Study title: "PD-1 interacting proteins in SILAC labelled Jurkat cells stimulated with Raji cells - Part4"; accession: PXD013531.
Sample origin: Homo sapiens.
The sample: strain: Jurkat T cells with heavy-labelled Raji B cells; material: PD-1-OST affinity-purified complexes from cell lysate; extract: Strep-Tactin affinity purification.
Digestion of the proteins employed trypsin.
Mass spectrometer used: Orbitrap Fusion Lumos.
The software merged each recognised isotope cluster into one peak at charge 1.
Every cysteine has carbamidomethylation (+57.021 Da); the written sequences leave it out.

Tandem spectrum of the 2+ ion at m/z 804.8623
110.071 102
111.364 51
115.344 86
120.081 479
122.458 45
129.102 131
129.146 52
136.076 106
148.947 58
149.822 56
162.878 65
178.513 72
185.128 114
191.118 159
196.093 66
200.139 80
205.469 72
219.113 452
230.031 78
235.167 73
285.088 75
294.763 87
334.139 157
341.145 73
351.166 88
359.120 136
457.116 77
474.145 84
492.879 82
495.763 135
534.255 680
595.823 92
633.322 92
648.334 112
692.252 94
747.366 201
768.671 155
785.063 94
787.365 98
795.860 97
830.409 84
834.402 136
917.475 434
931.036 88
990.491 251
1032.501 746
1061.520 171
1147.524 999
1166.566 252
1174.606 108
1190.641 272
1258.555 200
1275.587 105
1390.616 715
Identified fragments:
ion	m/z
y1	185.128
y4	534.255
y5	633.322
y6	747.366
y8	917.475
y9	1032.501
y10	1147.524
y11	1275.587
y12	1390.616
b2	219.113
b3	334.139
b6	692.252
y7-NH3	787.365
y11-NH3	1258.555
a2	191.118
parent-H2O++	795.860
int(DQD)	359.120
int(DQDD)	474.145
imm(F)	120.081
Top candidate: FADQDDIGNVSFDR[Label:13C(6)15N(4)]
Confidence in the match: 0.99
Alternative assignments: none in contention
PTMs: a heavy SILAC label on R14
Molecular formula: C62[13C]6H99N15[15N]4O26
Monoisotopic mass: 1607.7091 Da
Protein's organism: Homo sapiens
Neutral mass: 1607.710 Da
Order taken from the database: F1-A2, I7-G8, S11-D13